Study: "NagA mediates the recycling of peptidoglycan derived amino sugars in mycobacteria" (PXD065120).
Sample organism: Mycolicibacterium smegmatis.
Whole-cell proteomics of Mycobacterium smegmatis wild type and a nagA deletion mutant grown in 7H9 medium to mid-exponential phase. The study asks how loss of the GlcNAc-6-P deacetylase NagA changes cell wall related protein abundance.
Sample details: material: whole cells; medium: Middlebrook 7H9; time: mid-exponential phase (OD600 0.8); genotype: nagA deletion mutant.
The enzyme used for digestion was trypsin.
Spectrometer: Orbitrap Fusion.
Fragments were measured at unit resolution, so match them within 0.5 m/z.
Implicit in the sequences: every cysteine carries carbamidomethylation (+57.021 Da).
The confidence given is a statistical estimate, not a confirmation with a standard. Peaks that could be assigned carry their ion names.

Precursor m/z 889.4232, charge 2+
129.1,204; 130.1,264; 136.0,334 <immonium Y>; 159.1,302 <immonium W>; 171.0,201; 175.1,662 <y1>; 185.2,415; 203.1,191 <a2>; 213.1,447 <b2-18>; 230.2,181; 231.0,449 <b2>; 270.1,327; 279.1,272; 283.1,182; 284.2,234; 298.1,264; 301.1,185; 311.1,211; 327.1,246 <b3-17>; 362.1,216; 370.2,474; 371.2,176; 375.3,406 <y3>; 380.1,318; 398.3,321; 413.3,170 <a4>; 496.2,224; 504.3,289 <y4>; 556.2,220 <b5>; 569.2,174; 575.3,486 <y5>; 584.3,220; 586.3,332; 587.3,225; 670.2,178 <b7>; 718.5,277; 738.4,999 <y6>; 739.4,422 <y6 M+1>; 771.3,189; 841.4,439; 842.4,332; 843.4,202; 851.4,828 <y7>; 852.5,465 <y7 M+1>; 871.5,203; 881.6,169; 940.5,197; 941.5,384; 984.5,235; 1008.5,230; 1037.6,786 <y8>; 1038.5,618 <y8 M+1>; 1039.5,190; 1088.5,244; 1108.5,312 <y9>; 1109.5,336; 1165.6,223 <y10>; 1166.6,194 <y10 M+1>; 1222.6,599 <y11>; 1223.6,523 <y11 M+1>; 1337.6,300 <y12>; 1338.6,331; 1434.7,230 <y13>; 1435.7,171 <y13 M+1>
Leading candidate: DDLPDGGAWLYAETVR (confidence 0.99)
Calculated mass: 1776.8319 Da | Error: -0.0 ppm | Bond coverage: 13 of 15 | Protein: Lipoyl synthase (lipA, A0R075) | Order not shown by the fragments: T14-V15